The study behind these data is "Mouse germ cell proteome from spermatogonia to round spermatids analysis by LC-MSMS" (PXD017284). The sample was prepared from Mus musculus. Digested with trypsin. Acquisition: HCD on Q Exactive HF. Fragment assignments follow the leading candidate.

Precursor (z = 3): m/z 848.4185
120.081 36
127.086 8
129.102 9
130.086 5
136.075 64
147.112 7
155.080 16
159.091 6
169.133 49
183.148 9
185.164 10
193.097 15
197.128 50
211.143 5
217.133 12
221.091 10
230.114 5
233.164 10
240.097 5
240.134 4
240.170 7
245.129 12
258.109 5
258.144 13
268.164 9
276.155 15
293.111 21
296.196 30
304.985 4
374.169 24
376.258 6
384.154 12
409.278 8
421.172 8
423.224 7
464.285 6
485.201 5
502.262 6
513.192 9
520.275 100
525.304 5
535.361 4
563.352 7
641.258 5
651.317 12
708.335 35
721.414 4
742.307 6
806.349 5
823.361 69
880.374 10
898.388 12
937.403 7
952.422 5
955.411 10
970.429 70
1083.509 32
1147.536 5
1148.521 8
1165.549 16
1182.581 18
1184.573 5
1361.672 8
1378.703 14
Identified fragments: 147.112 [y1 +K]; 276.155 [y2 +E]; 423.224 [y3 +F]; 520.275 [y4 +P]; 651.317 [y5 +M]; 708.335 [y6 +G]; 823.361 [y7 +N(+0.98)]; 970.429 [y8 +F]; 1083.509 [y9 +L]; 1182.581 [y10 +V]; 1378.703 [y12 +PV]; 221.091 [b2 +GY]; 384.154 [b3 +Y]; 513.192 [b4 +E]; 641.258 [b5 +Q]; 742.307 [b6 +T]; 898.388 [b8 +GV]; 955.411 [b9 +G]; 1165.549 [b11 +PL]; 1361.672 [b13 +PV]; 129.102 [y1-H2O]; 130.086 [y1-NH3]; 258.144 [y2-H2O]; 502.262 [y4-H2O]; 952.422 [y8-H2O]; 880.374 [b8-H2O]; 937.403 [b9-H2O]; 1147.536 [b11-H2O]; 1148.521 [b11-NH3]; 193.097 [a2]; 485.201 [a4]; 127.086 [GP-CO internal]; 155.080 [GP internal]; 169.133 [PV-CO internal]; 183.148 [PL-CO internal]; 197.128 [PV internal]; 211.143 [PL internal]; 217.133 [PF-CO internal]; 230.114 [QT internal]; 240.097 [EQ-H2O internal]; 245.129 [PF internal]; 258.109 [EQ internal]; 268.164 [GPL internal]; 293.111 [YE internal]; 296.196 [PVV internal]; 374.169 [PFE internal]; 409.278 [LPVV internal]; 421.172 [YEQ internal]; 120.081 [Imm-F]; 136.075 [Imm-Y]
Candidate sequences: {"GYYEQTGVGPLPVVLFN(+0.98)GMPFEK": "very strong, 99%"}
Modifications: deamidation on N17
Elemental formula: C120H175N25O34S
Calculated mass: 2542.2454 Da
Backbone bonds with an ion: 18 of 22
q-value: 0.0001
From protein: UDP-glucose:glycoprotein glucosyltransferase 1 (Uggt1, Q6P5E4)
Location: 621-643
Observed mass: 2542.234 Da
Residues the ladder does not order: G1-Y2, G7-V8, P10-L11, P12-V13